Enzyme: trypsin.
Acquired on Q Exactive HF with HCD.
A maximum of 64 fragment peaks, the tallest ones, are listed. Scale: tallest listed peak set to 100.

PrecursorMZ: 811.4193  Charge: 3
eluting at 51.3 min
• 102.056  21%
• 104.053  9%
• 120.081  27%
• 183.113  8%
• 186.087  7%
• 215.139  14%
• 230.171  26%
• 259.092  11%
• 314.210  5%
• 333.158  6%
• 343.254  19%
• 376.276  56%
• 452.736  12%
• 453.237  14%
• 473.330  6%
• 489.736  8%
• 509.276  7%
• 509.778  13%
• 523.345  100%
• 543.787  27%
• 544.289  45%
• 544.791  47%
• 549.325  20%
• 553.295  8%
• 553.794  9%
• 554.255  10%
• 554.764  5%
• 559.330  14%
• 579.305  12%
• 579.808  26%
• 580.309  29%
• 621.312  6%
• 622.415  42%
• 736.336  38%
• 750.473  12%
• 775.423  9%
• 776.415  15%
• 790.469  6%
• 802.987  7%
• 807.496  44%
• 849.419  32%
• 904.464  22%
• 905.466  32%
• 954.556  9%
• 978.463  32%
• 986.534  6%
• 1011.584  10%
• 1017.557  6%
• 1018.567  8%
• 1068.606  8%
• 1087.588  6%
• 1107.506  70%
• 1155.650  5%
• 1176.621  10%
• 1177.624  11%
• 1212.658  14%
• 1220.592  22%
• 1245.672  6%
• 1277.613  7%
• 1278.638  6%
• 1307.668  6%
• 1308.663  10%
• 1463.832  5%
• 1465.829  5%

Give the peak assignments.
y1	376.276
y2	523.345
y3	622.415
y4	750.473
y5	807.496
y6	954.556
y7	1011.584
y8	1068.606
y10	1212.658
b3	621.312
b4	736.336
b5	849.419
b6	978.463
b7	1107.506
b8	1220.592
b9	1277.613
y5-NH3	790.469
GQ internal	186.087
EE internal	259.092
FGQ internal	333.158
immonium E	102.056
immonium F	120.081
tag ion	230.171

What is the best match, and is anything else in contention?
[+229.1629]-DFEDIEEIGSGGFGQVFK[+229.1629]
How sure: very strong